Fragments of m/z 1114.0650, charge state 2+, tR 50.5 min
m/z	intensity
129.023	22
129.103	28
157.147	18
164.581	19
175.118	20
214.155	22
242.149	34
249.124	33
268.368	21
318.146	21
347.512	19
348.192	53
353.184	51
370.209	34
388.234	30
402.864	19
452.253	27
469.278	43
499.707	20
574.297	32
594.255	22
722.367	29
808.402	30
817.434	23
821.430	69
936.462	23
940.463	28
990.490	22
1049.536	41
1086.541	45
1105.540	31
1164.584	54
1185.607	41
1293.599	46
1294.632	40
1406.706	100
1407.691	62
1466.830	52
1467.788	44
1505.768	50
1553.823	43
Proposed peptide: TFVMDKVLEDLQYAADNVR, probability 99%
PTMs: none
Formula: C98H155N25O32S
Error: +7.4 ppm
Matched intensity: 53%
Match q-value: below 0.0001
Neutral mass: 2226.115 Da
Order not fixed by the main ion series: T1-F2, M4-D5, Y13-A14, A15-D16, N17-V18
Interpreted peaks:
175.12 → y1
388.23 → y3
574.30 → y5
808.40 → y7
936.46 → y8
1049.54 → y9
1164.58 → y10
1293.60 → y11
1406.71 → y12
1505.77 → y13
817.43 → y14²⁺
940.46 → y16²⁺
249.12 → b2
348.19 → b3
594.26 → b5
722.37 → b6
821.43 → b7
1105.54 → precursor-NH3²⁺
214.16 → int(LQ-CO)
242.15 → int(LQ)

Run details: Species in the dataset: Cellulophaga lytica and Pseudosulfitobacter pseudonitzschiae. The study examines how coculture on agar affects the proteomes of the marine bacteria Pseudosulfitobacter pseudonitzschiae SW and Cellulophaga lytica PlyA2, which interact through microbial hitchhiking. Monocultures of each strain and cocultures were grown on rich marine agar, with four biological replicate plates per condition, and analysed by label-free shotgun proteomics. The sample: material: cells from agar colonies; medium: RMAR agar (1.2% agar). The digesting enzyme was trypsin. Fragmentation by HCD; spectra measured on Orbitrap Exploris 480.